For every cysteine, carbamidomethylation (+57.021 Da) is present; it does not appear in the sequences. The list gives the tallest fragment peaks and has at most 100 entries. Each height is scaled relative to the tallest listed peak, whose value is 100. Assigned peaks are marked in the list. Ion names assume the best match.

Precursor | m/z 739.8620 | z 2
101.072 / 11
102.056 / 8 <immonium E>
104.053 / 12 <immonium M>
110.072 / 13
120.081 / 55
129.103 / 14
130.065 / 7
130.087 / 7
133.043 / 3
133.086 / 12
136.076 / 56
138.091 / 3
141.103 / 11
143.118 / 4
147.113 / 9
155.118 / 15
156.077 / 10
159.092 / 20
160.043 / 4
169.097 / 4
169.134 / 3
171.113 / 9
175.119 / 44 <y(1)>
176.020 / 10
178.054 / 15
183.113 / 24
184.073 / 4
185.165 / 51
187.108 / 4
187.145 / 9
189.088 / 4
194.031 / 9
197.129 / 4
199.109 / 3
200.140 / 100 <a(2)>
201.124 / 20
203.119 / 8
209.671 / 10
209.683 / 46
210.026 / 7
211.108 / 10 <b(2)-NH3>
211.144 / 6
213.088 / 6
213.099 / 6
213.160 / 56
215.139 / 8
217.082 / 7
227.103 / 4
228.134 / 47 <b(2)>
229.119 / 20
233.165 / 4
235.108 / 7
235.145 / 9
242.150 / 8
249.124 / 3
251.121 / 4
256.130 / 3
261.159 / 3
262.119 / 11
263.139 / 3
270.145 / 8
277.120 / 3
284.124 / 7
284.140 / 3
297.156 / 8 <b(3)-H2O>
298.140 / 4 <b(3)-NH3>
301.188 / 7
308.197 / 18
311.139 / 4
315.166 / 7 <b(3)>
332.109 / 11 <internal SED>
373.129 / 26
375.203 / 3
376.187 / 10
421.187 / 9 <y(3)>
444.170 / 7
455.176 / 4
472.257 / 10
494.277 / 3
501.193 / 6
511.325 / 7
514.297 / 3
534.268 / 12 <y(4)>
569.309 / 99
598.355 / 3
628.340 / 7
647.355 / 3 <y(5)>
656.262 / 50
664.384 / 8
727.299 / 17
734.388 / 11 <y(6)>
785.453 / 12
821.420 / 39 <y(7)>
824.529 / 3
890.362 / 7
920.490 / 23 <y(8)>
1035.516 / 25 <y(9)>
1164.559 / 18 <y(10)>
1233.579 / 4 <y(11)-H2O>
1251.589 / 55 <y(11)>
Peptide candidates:
1) NLSEDVSSLLMDR | 99%
Modified residues: none
Chemical formula: C60H103N17O24S
Precursor mass error: +0.8 ppm
Cleavages seen: 10 of 12
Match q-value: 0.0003

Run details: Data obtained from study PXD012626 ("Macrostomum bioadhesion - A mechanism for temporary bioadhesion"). Organism(s): Macrostomum lignano. Conditions of this sample: strain: DV1; material: tail tissue; extract: deglycosylated. The protein sample was treated with trypsin for digestion. Fragmentation: HCD; instrument: Q Exactive.